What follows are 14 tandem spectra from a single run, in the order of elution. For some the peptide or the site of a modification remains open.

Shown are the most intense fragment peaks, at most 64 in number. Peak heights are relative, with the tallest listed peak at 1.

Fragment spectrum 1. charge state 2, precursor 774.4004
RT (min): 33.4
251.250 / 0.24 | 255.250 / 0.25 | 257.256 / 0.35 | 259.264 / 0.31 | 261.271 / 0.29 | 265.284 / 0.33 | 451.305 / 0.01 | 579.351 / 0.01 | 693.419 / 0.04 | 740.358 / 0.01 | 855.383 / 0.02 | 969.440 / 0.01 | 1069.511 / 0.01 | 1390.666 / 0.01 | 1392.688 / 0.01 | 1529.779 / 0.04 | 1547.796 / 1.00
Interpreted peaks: y3 +NQK(tmtpro) = 693.419 | y6 +TC(cam)D = 1069.511 | b4 = 740.358 | b5 +D = 855.383 | b6 +N = 969.440 | prec = 1547.796
Putative peptide: (tmtpro)-SSTC(cam)DNQK(tmtpro)
Confidence in the match: fairly confident
Calculated mass: 1546.7907 Da; Error: -2.8 ppm; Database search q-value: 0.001; Observed mass: 1546.786 Da; Residues whose order the peaks leave open: S1-S2, T3-C4, Q7-K8

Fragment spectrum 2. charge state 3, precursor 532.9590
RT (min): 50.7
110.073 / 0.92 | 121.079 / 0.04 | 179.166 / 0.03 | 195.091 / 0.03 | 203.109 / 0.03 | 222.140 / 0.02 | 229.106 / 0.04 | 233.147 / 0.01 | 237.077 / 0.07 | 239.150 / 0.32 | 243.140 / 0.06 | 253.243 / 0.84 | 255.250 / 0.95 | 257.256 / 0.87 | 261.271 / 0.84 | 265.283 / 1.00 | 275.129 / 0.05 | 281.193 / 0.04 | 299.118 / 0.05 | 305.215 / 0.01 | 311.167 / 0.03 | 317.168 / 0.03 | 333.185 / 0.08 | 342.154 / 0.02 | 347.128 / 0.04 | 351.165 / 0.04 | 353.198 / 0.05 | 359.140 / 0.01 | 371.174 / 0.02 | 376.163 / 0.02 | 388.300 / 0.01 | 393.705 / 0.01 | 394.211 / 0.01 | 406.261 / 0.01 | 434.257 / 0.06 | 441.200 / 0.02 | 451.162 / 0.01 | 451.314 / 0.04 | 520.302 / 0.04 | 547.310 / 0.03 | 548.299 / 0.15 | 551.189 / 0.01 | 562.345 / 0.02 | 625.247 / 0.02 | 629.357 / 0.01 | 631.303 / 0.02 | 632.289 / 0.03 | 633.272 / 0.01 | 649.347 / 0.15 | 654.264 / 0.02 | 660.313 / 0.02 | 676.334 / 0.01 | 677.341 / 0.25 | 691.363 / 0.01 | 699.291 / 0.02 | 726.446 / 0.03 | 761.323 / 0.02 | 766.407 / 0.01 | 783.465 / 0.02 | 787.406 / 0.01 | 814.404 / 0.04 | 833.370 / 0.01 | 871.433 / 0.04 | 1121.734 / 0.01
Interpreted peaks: y1 +K(tmtpro) = 451.314 | y3 +FQ = 726.446 | y4 +G = 783.465 | b1 +(tmtpro)-E = 434.257 | b2 +N = 548.299 | b3 +E = 677.341 | b4 +H = 814.404 | b5 +G = 871.433 | y2-NH3 = 562.345 | b3-NH3 = 660.313 | a1 = 406.261 | a2 = 520.302 | a3 = 649.347 | int HGF = 342.154 | imm(H) = 110.073 | whole tag = 305.215
Putative peptide: (tmtpro)-ENEHGFQK(tmtpro)
Confidence in the match: confident
Calculated mass: 1595.8553 Da; Error: -0.1 ppm; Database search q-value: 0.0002; Taxon: Cricetulus griseus; Observed mass: 1595.855 Da; Residues whose order the peaks leave open: F6-Q7

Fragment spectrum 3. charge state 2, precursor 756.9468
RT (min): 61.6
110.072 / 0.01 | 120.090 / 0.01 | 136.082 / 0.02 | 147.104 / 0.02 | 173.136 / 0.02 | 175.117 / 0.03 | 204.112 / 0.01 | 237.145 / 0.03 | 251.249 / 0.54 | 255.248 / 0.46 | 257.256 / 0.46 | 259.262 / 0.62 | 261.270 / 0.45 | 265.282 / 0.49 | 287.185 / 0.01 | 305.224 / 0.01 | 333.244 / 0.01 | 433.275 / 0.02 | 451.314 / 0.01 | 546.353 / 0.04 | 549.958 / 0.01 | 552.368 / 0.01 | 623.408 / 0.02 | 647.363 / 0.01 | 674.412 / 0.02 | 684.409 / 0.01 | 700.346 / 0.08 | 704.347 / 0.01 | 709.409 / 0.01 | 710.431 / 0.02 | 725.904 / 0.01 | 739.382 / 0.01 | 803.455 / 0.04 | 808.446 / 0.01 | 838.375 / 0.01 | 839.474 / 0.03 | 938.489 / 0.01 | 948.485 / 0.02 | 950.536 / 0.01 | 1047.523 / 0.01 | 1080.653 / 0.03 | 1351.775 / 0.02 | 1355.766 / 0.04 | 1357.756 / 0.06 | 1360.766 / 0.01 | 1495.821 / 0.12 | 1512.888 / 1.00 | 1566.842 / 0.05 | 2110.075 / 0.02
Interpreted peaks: y1 +K(tmtpro) = 451.314 | y2 +T = 552.368 | y3 +A = 623.408 | y4 +S = 710.431 | y5 +E = 839.474 | b1 +(tmtpro)-Q = 433.275 | b2 +L = 546.353 | b3 +Q = 674.412 | b4 +E = 803.455 | prec = 1512.888
Putative peptide: (tmtpro)-QLQESATK(tmtpro)
Confidence in the match: fairly confident
Calculated mass: 1511.8805 Da; Error: -0.9 ppm; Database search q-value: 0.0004; Observed mass: 1511.879 Da; Residues whose order the peaks leave open: none

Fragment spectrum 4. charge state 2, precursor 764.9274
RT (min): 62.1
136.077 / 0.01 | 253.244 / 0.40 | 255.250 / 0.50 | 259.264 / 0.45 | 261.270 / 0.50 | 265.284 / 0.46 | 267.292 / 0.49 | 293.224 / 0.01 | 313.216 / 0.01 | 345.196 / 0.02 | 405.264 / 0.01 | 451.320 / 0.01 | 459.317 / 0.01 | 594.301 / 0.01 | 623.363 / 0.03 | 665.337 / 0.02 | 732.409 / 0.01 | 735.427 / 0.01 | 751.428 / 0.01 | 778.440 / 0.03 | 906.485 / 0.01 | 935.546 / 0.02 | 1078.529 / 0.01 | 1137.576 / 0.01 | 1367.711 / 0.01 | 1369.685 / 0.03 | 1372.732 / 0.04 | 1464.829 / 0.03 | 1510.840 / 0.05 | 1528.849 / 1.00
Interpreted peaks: y1 +K(tmtpro) = 451.320 | y3 +GD = 623.363 | y4 +Q = 751.428 | y6 +AL = 935.546 | b3 +(tmtpro)-SSD = 594.301 | b4 +A = 665.337 | b5 +L = 778.440 | b6 +Q = 906.485 | b8 +GD = 1078.529 | prec = 1528.849
Putative peptide: (tmtpro)-SSDALQGDK(tmtpro)
Confidence in the match: fairly confident
Calculated mass: 1527.8390 Da; Error: +0.8 ppm; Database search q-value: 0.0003; Observed mass: 1527.840 Da; Residues whose order the peaks leave open: S1-D3, G7-D8

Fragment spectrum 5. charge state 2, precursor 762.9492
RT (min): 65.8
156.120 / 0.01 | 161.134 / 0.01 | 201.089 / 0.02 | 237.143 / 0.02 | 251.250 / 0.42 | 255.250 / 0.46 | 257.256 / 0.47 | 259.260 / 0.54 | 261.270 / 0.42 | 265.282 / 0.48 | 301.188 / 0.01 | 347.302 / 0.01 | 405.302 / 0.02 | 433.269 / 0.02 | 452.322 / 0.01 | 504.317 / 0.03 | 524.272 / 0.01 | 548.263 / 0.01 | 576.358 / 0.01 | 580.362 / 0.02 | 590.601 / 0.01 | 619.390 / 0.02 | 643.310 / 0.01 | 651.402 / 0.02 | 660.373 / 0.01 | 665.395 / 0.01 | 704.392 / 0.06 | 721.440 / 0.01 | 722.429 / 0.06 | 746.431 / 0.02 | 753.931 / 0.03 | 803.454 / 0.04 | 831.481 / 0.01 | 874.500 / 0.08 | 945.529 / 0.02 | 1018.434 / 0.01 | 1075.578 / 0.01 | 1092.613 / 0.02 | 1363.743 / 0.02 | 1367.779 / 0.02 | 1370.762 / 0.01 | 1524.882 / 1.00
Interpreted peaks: y2 +EK(tmtpro) = 580.362 | y3 +A = 651.402 | y4 +A = 722.429 | y8 = 1092.613 | b1 +(tmtpro)-Q = 433.269 | b2 +A = 504.317 | b4 +AE = 704.392 | b5 +V = 803.454 | b6 +A = 874.500 | b7 +A = 945.529 | y8-NH3 = 1075.578 | prec-H2O++ = 753.931 | prec = 1524.882
Putative peptide: (tmtpro)-QAAEVAAEK(tmtpro)
Confidence in the match: fairly confident
Calculated mass: 1523.8805 Da; Error: +2.2 ppm; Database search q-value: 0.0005; Observed mass: 1523.884 Da; Residues whose order the peaks leave open: A3-E4, E8-K9

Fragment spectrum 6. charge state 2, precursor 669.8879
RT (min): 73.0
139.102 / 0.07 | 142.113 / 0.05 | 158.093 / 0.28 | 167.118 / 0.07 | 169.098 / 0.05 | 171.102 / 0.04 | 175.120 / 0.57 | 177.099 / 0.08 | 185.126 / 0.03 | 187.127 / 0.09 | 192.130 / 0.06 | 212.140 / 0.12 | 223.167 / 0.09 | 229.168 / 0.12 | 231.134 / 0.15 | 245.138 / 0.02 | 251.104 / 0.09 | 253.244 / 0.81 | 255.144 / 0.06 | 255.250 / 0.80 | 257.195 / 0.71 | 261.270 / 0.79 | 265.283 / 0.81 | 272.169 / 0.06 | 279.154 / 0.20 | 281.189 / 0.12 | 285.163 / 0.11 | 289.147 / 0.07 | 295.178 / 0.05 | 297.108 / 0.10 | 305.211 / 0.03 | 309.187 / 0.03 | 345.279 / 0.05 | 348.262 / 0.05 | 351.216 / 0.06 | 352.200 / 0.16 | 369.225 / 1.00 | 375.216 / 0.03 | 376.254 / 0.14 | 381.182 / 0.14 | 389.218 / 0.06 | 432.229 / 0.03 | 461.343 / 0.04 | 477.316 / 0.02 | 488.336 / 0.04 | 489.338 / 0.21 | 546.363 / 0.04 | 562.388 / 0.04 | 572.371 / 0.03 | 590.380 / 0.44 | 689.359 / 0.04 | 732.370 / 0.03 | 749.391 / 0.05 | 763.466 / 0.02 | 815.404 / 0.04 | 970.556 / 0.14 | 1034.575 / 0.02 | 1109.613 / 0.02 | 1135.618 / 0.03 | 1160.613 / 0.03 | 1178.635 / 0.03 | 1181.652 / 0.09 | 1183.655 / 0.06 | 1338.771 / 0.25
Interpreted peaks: y1 +R = 175.120 | y2 +P = 272.169 | y3 +P = 369.225 | y7 = 749.391 | b1 +(tmtpro)-A = 376.254 | b2 +L = 489.338 | b3 +T = 590.380 | b7 = 970.556 | y1-NH3 = 158.093 | y2-NH3 = 255.144 | y3-H2O = 351.216 | y3-NH3 = 352.200 | y7-NH3 = 732.370 | b3-H2O = 572.371 | a1 = 348.262 | a2 = 461.343 | a3 = 562.388 | prec = 1338.771
Putative peptide: (tmtpro)-ALTPPADPPR
Confidence in the match: confident
Calculated mass: 1337.7628 Da; Error: -1.2 ppm; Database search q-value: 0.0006; Observed mass: 1337.761 Da; Residues whose order the peaks leave open: P4-D7

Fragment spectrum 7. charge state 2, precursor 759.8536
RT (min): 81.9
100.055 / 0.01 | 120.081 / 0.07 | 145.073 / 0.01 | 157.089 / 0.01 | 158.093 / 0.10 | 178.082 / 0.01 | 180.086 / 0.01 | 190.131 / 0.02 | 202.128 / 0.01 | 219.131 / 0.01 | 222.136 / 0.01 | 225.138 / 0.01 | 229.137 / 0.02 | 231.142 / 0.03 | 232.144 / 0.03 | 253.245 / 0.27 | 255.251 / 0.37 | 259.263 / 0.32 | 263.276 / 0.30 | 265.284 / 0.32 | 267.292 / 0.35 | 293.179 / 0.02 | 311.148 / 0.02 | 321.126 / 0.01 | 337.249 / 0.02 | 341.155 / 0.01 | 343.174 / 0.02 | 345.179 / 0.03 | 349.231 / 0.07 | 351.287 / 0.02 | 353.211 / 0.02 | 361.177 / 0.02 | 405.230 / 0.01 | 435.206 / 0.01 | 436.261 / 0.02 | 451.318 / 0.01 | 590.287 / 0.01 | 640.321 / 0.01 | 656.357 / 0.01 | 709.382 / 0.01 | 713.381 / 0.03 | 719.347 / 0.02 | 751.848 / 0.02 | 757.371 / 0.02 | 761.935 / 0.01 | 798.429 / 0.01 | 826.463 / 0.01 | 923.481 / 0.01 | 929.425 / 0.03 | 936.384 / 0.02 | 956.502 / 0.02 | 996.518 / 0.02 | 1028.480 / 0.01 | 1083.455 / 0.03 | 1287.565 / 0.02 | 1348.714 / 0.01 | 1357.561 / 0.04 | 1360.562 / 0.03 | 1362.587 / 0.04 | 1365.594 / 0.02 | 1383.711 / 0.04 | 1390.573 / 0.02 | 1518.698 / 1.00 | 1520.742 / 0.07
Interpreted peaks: y2 +GR = 232.144 | y6 = 590.287 | y9 +GC(cam)E = 936.384 | y10 +F = 1083.455 | b1 +(tmtpro)-M = 436.261 | b5 = 929.425 | b6 +V = 1028.480 | b9 +GSD = 1287.565 | y1-NH3 = 158.093 | prec = 1518.698 | imm(F) = 120.081
Putative peptide: (tmtpro)-MFGC(cam)EVGSDGR
Confidence in the match: fairly confident
Calculated mass: 1517.6927 Da; Error: -0.1 ppm; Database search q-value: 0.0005; Observed mass: 1517.693 Da; Residues whose order the peaks leave open: G3-E5, G7-D9, G10-R11

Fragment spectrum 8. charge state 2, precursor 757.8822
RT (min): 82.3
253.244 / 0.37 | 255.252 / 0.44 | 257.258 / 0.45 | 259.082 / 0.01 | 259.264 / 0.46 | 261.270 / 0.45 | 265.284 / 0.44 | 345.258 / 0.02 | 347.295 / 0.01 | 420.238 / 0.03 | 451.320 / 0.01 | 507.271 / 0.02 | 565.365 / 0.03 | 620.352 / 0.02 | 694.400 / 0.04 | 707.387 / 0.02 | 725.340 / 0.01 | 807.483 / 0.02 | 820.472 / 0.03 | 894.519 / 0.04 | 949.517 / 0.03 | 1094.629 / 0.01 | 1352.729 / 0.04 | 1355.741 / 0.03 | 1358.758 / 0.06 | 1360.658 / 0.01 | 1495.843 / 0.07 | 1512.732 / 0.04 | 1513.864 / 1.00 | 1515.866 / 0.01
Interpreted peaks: y5 = 725.340
Putative peptide: (tmtpro)-QLEDLNYC(cam)R
Confidence in the match: tentative
Observed mass: 1513.750 Da
Another precursor seems to contribute: (tmtpro)-DSISIENK(tmtpro), 2+, precursor 757.44. Ions: y1 = 451.320 | b2 = 507.271 | y2 = 565.365 | b4 = 707.387 | b5 = 820.472 | y5 = 894.519 | b6 = 949.517

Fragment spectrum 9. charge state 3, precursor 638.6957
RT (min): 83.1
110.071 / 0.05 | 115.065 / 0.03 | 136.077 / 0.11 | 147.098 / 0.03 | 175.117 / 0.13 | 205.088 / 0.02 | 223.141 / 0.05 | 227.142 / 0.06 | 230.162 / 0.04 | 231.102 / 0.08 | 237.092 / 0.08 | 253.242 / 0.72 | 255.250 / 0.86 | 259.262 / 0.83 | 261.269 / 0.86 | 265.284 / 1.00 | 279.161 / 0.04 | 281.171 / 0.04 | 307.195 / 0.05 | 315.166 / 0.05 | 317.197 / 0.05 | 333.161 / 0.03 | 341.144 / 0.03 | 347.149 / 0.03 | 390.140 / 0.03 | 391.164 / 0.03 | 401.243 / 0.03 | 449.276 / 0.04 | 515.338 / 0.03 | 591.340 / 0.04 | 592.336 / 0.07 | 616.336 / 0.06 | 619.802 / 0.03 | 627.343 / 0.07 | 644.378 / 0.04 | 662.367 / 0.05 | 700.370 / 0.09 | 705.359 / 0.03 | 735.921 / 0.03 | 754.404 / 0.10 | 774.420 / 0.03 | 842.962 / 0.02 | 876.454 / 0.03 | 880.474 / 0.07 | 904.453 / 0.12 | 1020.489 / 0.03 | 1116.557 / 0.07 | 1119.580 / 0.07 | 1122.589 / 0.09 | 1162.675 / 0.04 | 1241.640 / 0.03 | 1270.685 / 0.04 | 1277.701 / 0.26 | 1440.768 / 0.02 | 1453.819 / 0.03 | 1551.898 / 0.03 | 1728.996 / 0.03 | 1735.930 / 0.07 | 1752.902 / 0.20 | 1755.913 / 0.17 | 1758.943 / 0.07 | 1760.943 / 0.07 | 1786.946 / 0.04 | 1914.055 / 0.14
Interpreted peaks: y1 +R = 175.117 | y4 +VIQ = 515.338 | y5 +E = 644.378 | y7 +ME = 904.453 | b6 = 1270.685 | b7++ +E = 700.370 | y5-NH3 = 627.343 | prec = 1914.055
Putative peptide: (tmtpro)-GK(tmtpro)TDMEEVIQR
Confidence in the match: fairly confident
Calculated mass: 1913.0537 Da; Error: +6.0 ppm; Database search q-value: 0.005; Taxon: Cricetulus griseus; Observed mass: 1913.065 Da; Residues whose order the peaks leave open: G1-D4, M5-E6, V8-Q10

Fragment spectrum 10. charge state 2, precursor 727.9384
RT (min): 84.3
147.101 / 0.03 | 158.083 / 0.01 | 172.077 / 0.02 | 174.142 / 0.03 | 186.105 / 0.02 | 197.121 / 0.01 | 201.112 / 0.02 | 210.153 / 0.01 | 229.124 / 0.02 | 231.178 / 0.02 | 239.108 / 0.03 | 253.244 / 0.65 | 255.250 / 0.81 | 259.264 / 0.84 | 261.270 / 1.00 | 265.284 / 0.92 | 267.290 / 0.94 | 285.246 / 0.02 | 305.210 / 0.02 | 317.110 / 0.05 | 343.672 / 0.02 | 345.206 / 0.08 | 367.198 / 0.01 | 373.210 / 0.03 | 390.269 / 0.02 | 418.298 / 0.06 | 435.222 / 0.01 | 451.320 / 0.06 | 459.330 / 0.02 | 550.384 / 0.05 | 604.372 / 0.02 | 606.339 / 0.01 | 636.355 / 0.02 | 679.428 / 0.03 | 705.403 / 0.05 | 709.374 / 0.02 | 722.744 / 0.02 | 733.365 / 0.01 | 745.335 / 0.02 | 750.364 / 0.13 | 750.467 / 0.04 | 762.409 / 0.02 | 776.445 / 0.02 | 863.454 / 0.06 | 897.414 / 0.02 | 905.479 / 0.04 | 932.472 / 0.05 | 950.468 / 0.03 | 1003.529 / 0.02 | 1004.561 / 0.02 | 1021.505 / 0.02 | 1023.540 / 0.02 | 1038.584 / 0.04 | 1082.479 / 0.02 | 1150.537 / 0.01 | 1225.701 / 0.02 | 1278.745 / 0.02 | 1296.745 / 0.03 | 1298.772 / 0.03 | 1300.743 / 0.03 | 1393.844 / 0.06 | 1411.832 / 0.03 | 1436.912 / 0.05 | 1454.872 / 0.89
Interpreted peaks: y1 +K(tmtpro) = 451.320 | y2 +V = 550.384 | y3 +E = 679.428 | y4 +A = 750.467 | b1 +(tmtpro)-L = 418.298 | b4 +TAD = 705.403 | b5 +A = 776.445 | b6 +E = 905.479 | b7 +V = 1004.561 | prec = 1454.872
Putative peptide: (tmtpro)-LTADAEVK(tmtpro)
Confidence in the match: fairly confident
Calculated mass: 1453.8637 Da; Error: -1.0 ppm; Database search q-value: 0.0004; Observed mass: 1453.862 Da; Residues whose order the peaks leave open: T2-D4

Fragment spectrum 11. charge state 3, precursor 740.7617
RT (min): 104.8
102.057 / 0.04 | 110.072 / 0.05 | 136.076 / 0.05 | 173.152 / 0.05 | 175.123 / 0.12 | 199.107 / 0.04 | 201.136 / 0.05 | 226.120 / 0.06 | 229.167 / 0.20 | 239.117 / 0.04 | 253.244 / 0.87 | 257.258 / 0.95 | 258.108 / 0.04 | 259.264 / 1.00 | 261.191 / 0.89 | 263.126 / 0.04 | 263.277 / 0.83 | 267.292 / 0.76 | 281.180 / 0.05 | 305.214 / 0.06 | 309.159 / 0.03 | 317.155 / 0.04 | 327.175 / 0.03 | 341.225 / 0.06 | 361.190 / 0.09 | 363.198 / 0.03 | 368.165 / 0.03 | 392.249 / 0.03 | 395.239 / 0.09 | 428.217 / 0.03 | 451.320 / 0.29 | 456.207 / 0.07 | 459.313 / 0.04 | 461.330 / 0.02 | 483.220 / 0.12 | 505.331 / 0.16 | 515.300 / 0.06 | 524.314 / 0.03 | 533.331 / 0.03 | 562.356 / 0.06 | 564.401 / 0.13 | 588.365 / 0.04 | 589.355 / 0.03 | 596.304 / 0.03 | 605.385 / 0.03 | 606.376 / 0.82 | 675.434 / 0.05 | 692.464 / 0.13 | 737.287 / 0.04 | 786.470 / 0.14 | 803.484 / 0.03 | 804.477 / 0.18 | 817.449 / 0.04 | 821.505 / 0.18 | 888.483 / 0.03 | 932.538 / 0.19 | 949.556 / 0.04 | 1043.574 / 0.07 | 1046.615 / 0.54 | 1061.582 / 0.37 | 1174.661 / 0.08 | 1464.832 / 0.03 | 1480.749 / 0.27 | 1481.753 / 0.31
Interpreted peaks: y1 +K(tmtpro) = 451.320 | y2 +I = 564.401 | y3 +Q = 692.464 | y4 +E = 821.505 | y5 +Q = 949.556 | y6 +P = 1046.615 | b1 +(tmtpro)-S = 392.249 | b2 +L = 505.331 | b3 +T = 606.376 | b5 +PT = 804.477 | b6 +Q = 932.538 | b7 +E = 1061.582 | b8 +I = 1174.661 | y3-NH3 = 675.434 | y4-H2O = 803.484 | y6-NH3++ = 515.300 | b3-H2O = 588.365 | b5-H2O = 786.470 | b7-H2O = 1043.574 | int TPTQ = 428.217 | int PTQE = 456.207 | int PQEQ = 483.220 | int PQEQI = 596.304 | whole tag = 305.214
Putative peptide: (tmtpro)-SLTPTQEIPQEQIK(tmtpro)
Confidence in the match: confident
Calculated mass: 2219.2658 Da; Error: -1.2 ppm; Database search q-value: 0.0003; Taxon: Cricetulus griseus; Observed mass: 2219.263 Da; Residues whose order the peaks leave open: P4-T5

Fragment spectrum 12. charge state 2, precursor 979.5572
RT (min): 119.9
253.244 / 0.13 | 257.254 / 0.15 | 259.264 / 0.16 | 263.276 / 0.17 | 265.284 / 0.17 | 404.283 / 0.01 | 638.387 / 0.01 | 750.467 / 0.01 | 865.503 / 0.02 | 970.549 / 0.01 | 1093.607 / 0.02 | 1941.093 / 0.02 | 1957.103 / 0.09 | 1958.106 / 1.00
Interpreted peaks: y4 = 750.467 | b1 +(tmtpro)-V = 404.283 | b3 +AY = 638.387 | b6 +AGV = 865.503 | b8 +EV = 1093.607 | prec-H2O++ = 970.549 | prec = 1958.106
Putative peptide: (tmtpro)-VAYAGVEVDELGK(tmtpro)
Confidence in the match: fairly confident
Calculated mass: 1957.1017 Da; Error: -1.0 ppm; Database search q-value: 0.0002; Taxon: Cricetulus griseus; Observed mass: 1957.100 Da; Residues whose order the peaks leave open: A2-Y3, A4-V6, E7-V8, E10-K13

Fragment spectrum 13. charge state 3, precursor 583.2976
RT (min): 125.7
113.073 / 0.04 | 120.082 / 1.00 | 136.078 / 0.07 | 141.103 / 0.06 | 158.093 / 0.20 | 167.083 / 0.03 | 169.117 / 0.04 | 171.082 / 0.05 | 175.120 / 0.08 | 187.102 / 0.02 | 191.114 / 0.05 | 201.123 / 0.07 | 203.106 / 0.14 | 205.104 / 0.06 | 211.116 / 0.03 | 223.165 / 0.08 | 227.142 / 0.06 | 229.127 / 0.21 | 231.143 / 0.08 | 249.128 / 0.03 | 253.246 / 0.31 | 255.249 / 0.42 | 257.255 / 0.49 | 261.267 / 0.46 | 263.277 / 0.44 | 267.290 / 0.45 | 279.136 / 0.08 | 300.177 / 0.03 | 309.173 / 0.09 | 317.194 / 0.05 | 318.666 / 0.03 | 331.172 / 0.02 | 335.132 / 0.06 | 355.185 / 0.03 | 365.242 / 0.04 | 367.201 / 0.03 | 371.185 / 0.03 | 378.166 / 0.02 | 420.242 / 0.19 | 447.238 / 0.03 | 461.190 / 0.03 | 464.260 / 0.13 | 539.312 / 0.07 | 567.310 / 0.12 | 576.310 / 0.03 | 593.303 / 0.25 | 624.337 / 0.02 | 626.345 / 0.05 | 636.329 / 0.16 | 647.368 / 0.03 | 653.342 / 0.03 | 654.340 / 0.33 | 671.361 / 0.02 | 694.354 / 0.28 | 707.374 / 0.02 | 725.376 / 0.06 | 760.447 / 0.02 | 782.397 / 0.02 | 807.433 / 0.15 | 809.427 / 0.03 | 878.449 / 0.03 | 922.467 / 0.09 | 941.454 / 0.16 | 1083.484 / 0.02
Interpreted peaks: y1 +R = 175.120 | y3 +AA = 317.194 | y4 +F = 464.260 | y5 +E = 593.303 | y6 +T = 694.354 | y7 +L = 807.433 | y8 +D = 922.467 | b1 +(tmtpro)-D = 420.242 | b2 +F = 567.310 | b3 +S = 654.340 | b4 +A = 725.376 | b6 +TD = 941.454 | y1-NH3 = 158.093 | y2-NH3 = 229.127 | y4-NH3 = 447.238 | b3-H2O = 636.329 | b4-H2O = 707.374 | a2 = 539.312 | a3 = 626.345 | int TEF = 378.166 | imm(F) = 120.082
Putative peptide: (tmtpro)-DFSATDLTEFAAR
Confidence in the match: confident
Calculated mass: 1746.8749 Da; Error: -2.3 ppm; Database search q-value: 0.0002; Observed mass: 1746.871 Da; Residues whose order the peaks leave open: none

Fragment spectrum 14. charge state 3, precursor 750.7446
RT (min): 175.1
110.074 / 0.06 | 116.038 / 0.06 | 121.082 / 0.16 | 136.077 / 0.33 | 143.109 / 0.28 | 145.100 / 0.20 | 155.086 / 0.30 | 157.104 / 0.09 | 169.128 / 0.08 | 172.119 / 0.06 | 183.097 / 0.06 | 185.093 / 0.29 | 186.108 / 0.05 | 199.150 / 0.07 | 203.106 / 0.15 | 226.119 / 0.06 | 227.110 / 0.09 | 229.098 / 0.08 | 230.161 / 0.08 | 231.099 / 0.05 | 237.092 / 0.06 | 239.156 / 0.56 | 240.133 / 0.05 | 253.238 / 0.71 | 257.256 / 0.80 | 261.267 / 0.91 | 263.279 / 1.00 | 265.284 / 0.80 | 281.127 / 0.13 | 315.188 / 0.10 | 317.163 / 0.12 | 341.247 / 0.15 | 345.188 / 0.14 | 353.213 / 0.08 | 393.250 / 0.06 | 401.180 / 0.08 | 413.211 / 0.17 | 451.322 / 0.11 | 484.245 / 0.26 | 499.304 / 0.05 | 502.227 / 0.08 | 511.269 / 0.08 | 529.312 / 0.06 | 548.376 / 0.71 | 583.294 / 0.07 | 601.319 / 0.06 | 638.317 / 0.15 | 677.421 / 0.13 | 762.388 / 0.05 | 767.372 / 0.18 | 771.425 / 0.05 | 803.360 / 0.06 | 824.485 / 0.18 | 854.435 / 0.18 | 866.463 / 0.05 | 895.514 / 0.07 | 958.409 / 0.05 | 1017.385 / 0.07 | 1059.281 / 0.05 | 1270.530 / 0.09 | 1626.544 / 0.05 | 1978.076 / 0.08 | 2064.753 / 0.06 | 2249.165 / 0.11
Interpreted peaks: y1 +K(tmtpro) = 451.322 | y2 +P = 548.376 | y3 +E = 677.421 | y4 +F = 824.485 | y5 +A = 895.514 | b2 +(ac)-AA = 185.093 | b4 +VE = 413.211 | b5 +A = 484.245 | b7-H2O = 638.317 | b8-H2O = 767.372
Putative peptide: (ac)-AAVEAATELGTVVTAFEPK(tmtpro)
Confidence in the match: fairly confident
Calculated mass: 2249.2116 Da; Error: +0.2 ppm; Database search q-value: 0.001; Observed mass: 2249.212 Da; Residues whose order the peaks leave open: A1-A2, V3-E4, A6-T14

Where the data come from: Species: Cricetulus griseus. Sample details: run type: fraction series; strain: CHO-K1 GS; material: cells; extract: tryptic peptides, high pH reversed-phase fraction; fraction: fraction 2. The protease used was trypsin. The instrument in this experiment was timsTOF Pro.